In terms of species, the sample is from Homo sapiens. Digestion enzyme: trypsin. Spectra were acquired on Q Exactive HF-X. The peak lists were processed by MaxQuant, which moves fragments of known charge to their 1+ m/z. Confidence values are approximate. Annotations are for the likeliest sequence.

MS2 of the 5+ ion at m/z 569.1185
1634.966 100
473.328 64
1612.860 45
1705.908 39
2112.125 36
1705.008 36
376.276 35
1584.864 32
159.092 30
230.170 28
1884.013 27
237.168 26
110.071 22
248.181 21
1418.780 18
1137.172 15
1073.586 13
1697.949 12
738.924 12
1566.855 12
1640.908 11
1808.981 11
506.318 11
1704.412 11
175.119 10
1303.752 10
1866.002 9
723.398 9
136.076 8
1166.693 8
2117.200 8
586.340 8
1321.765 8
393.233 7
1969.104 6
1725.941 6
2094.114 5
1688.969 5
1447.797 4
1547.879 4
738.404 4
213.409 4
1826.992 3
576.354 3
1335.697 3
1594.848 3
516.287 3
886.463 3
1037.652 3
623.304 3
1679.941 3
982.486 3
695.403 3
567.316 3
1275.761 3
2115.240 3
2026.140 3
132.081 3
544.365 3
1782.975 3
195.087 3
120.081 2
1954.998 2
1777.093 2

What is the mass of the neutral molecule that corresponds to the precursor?
The calculation (m/z − 1.00728) × 5 returns 2840.556 Da.

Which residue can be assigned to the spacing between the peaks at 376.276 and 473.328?
A difference of 97.052 is observed; it matches proline (P), residue mass 97.053.

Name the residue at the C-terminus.
Lysine (K)

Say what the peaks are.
[(376.276, "y1 +K[TMT6plex]"), (473.328, "y2 +P"), (237.168, "y2++"), (544.365, "y3 +A"), (1037.652, "b5"), (1166.693, "b6 +E"), (1303.752, "b7 +H"), (1418.780, "b8 +N[Deamidated]"), (738.404, "b9++ +G"), (1612.860, "b10 +H"), (1725.941, "b11 +I"), (1826.992, "b12 +T"), (1884.013, "b13 +G"), (2112.125, "b15 +ID"), (1594.848, "b10-H2O"), (1808.981, "b12-H2O"), (1866.002, "b13-H2O"), (2094.114, "b15-H2O"), (1275.761, "a7"), (1584.864, "a10"), (1697.949, "a11"), (195.087, "int(GH)"), (110.071, "H immonium"), (159.092, "W immonium"), (230.170, "intact tag")]

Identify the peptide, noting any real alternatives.
[TMT6plex]-AHELK[TMT6plex]EHN[Deamidated]GHITGIDWAPK[TMT6plex]
Chance of being right: 98%
Close rivals: none